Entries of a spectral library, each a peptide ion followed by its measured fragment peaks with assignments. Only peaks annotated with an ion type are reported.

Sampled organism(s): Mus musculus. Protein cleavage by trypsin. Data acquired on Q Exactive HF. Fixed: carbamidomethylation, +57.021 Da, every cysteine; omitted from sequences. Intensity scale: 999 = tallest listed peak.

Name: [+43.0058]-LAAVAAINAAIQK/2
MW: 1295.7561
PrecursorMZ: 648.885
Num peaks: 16
129.102 241 a1
157.097 294 b1
228.134 895 b2
242.150 161 IQ internal
258.146 137 y2-NH3
275.172 123 y2
299.171 999 b3
388.256 138 y3
398.239 404 b4
459.294 97 y4
469.279 257 b5
540.314 120 b6
644.373 155 y6
757.460 168 y7
828.499 123 y8
899.526 338 y9
Est. probability: 0.90

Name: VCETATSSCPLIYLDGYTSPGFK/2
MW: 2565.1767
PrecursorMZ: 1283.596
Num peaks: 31
183.150 65 PL-CO internal
211.144 92 PL internal
260.105 202 b2
262.086 52 CE-CO internal
290.081 179 CE internal
294.180 98 y2
302.151 109 PGF internal
324.229 72 PLI internal
351.202 64 y3
371.176 87 CPL internal
373.116 248 CET-H2O internal
389.148 59 b3
391.127 179 CET internal
430.242 61 y4-H2O
448.255 999 y4
462.164 109 CETA internal
472.191 70 b4-H2O
487.294 58 PLIY internal
490.200 63 b4
535.287 280 y5
636.337 239 y6
644.280 47 b6-H2O
799.394 82 y7
856.421 594 y8
971.451 259 y9
1084.536 254 y10
1247.596 636 y11
1360.668 126 y12
1570.808 535 y14
1730.827 34 y15
1904.915 42 y17
Est. probability: 0.99